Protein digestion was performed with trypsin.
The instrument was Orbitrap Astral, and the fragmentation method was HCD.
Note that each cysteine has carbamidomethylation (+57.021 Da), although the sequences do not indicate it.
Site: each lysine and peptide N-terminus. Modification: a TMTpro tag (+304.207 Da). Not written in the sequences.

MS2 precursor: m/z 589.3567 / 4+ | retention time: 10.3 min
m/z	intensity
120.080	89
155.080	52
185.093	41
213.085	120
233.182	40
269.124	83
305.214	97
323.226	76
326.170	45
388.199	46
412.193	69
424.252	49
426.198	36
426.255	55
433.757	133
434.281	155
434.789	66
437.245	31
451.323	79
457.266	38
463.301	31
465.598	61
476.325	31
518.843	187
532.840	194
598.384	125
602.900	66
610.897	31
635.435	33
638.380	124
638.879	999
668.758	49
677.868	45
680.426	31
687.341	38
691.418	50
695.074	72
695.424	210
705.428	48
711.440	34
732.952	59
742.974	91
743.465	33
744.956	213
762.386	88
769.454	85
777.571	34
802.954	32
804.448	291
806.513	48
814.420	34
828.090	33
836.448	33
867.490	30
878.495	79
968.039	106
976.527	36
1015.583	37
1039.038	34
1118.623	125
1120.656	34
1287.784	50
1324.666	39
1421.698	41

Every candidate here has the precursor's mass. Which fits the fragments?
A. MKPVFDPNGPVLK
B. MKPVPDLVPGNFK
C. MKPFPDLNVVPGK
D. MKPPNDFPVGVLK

Best fit: B

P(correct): 99%
Annotation: 120.08 -> imm F, 269.12 -> int. PGN, 305.21 -> tag ion, 326.17 -> int. PDL, 433.76 -> y5++, 434.79 -> b2++, 451.32 -> y1, 532.84 -> b4++, 598.38 -> y2, 638.88 -> b6++, 695.42 -> b7++, 744.96 -> b8++, 769.45 -> y4